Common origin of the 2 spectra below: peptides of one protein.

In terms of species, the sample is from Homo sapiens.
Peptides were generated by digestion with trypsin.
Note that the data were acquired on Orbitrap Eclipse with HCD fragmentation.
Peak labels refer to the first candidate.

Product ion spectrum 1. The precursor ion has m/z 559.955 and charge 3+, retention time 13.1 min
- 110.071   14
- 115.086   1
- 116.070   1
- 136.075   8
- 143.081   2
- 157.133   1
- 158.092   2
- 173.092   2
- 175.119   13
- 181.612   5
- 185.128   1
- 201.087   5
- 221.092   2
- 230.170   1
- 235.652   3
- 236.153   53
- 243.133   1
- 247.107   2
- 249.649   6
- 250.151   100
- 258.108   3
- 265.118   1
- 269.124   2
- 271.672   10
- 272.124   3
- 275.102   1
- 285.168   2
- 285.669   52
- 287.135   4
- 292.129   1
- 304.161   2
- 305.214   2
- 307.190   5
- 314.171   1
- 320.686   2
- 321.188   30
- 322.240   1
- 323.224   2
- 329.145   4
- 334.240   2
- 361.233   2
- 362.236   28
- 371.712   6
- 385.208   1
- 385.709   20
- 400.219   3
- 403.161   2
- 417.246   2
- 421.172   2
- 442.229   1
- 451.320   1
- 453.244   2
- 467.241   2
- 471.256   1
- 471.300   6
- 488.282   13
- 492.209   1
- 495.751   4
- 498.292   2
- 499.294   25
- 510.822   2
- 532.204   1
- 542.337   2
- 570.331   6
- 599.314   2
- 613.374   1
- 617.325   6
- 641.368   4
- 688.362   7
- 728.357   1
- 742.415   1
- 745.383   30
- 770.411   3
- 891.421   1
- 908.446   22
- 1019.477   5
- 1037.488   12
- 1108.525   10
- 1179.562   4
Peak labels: 175.12 y1 +R, 304.16 y2 +E, 417.25 y3 +L, 488.28 y4 +A, 617.33 y5 +E, 688.36 y6 +A, 745.38 y7 +G, 908.45 y8 +Y, 1037.49 y9 +E, 1108.53 y10 +A, 1179.56 y11 +A, 362.24 b1 +(tmtpro)-G, 499.29 b2 +H, 250.15 b2^2+, 570.33 b3 +A, 285.67 b3^2+, 641.37 b4 +A, 321.19 b4^2+, 770.41 b5 +E, 385.71 b5^2+, 467.24 b6^2+ +Y, 495.75 b7^2+ +G, 158.09 y1-NH3, 287.14 y2-NH3, 400.22 y3-NH3, 471.26 y4-NH3, 599.31 y5-H2O, 728.36 y7-NH3, 891.42 y8-NH3, 1019.48 y9-H2O, 334.24 a1, 471.30 a2, 542.34 a3, 613.37 a4, 742.42 a5, 115.09 internal-AA-CO, 143.08 internal-AA, 157.13 internal-AL-CO, 173.09 internal-AE-CO, 185.13 internal-AL, 201.09 internal-AE, 221.09 internal-YG, 243.13 internal-LE, 258.11 internal-GAE, 272.12 internal-AAE, 292.13 internal-YGA, 314.17 internal-EAL, 329.15 internal-GAEA, 385.21 internal-AEAL, 421.17 internal-AEYG, 110.07 Imm-H, 136.08 Imm-Y, 305.21 cleaved tag
Candidate: (tmtpro)-GHAAEYGAEALER 0.99

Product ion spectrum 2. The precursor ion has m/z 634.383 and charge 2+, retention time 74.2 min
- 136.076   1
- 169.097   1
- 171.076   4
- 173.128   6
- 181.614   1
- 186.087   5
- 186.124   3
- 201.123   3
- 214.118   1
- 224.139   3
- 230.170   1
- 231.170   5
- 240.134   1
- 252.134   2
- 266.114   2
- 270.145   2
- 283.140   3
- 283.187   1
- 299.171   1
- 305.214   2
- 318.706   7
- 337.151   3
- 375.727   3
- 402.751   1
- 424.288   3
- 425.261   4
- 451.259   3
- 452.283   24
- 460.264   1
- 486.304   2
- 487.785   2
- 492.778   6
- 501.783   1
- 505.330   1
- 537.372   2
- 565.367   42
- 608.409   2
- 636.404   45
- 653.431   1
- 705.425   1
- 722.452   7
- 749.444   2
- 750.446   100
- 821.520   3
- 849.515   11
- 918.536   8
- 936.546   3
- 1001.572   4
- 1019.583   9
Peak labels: 231.17 y2 +VL, 452.28 b1 +(tmtpro)-F, 565.37 b2 +L, 636.40 b3 +A, 750.45 b4 +N, 849.52 b5 +V, 936.55 b6 +S, 918.54 b6-H2O, 1019.58 b7-H2O, 424.29 a1, 537.37 a2, 608.41 a3, 722.45 a4, 821.52 a5, 173.13 internal-TV-CO, 186.09 internal-AN, 186.12 internal-NV-CO, 201.12 internal-TV, 214.12 internal-NV, 299.17 internal-LAN, 305.21 cleaved tag
Candidate: (tmtpro)-FLANVSTVL 0.99

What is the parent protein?
Hemoglobin subunit alpha (HBA, P01966, Bos taurus).

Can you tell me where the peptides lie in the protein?
GHAAEYGAEALER (20-32), FLANVSTVL (129-137).

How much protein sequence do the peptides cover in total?
Residues covered: 22; residues in the protein: 142; coverage: 15%.